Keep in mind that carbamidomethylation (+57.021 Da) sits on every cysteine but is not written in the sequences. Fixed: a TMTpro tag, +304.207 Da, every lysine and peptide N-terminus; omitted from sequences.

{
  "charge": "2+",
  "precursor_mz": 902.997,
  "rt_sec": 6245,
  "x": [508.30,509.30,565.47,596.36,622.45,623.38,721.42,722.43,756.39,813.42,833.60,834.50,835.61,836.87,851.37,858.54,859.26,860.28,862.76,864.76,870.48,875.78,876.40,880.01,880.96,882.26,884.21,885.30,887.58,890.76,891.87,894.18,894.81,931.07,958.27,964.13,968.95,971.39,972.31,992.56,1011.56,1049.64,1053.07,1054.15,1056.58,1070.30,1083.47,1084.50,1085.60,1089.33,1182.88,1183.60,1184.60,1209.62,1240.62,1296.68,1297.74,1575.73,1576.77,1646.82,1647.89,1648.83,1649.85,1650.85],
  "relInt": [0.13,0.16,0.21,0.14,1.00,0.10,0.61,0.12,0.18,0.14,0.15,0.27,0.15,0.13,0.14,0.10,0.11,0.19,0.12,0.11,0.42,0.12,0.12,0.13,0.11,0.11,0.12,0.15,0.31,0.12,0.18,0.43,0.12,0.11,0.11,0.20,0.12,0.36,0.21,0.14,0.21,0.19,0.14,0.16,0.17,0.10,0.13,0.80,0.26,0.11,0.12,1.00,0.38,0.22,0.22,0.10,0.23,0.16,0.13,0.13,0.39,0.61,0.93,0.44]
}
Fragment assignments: 508.30 [y2]; 509.30 [b2]; 565.47 [y3]; 596.36 [b3]; 622.45 [y4]; 623.38 [y4 isotope]; 721.42 [y5]; 722.43 [y5 isotope]; 756.39 [b4]; 813.42 [b5]; 834.50 [y6]; 835.61 [y6 isotope]; 894.18 [precursor-H2O 2+]; 971.39 [b7]; 972.31 [b7 isotope]; 992.56 [y8]; 1049.64 [y9]; 1056.58 [a8]; 1084.50 [b8]; 1085.60 [b8 isotope]; 1183.60 [b9]; 1184.60 [b9 isotope]; 1209.62 [y10]; 1240.62 [b10]; 1296.68 [y11]; 1297.74 [b11]
Sequence: GFSCGSAIVGGGK - 99%
Modified residues: only the fixed ones
Monoisotopic mass: 1803.9798 Da

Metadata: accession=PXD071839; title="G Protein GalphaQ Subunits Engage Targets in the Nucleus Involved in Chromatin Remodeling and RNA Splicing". The sample was sourced from Homo sapiens. Conditions of this sample: strain: HEK293A; material: cells; extract: streptavidin pulldown of biotinylated proteins; multiplexed conditions: Galphaq(Q209L)-TurboID, Galphaq(wild type)-TurboID, TurboID-CaaX control. Enzyme: trypsin. Mass spectrometer Orbitrap Fusion, fragmentation CID. Fragment m/z values are accurate only to about 0.5.